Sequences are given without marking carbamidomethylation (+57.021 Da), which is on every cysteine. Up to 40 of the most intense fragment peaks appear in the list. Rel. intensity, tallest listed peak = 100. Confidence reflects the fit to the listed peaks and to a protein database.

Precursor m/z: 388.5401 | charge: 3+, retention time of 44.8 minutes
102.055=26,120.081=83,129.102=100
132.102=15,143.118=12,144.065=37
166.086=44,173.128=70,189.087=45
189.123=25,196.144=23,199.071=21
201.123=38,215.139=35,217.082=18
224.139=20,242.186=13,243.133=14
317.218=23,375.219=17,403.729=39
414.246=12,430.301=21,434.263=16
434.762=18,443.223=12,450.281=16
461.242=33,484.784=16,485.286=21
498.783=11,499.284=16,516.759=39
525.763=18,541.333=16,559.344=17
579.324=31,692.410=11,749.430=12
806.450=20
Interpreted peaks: [(166.086, "y1 +F"), (450.281, "y3 +RK"), (579.324, "y4 +E"), (692.410, "y5 +L"), (749.430, "y6 +G"), (375.219, "y6++"), (806.450, "y7 +G"), (403.729, "y7++"), (461.242, "y8++ +D"), (525.763, "y9++ +E"), (243.133, "b2 +LE"), (516.759, "y9-H2O++"), (215.139, "a2"), (414.246, "int ERK"), (102.055, "imm(E)"), (120.081, "imm(F)")]
Interpretation: LEDGGLERKF, very high
Error: +0.2 ppm; Bond coverage: 8 of 9; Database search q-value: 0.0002; Protein match: Epoxide hydrolase 1 (EPHX1, P07099); Observed mass: 1162.598 Da

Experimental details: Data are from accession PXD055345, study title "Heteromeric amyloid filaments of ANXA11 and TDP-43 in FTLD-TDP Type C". Material from Homo sapiens was analysed. Sample details: material: prefrontal cortex, sarkosyl-insoluble filament extract; clinical group: FTLD-TDP type C; extract: sarkosyl-insoluble, chymotrypsin digest; fraction: 1. The protease here was chymotrypsin. Data were collected with HCD fragmentation on Q Exactive Plus.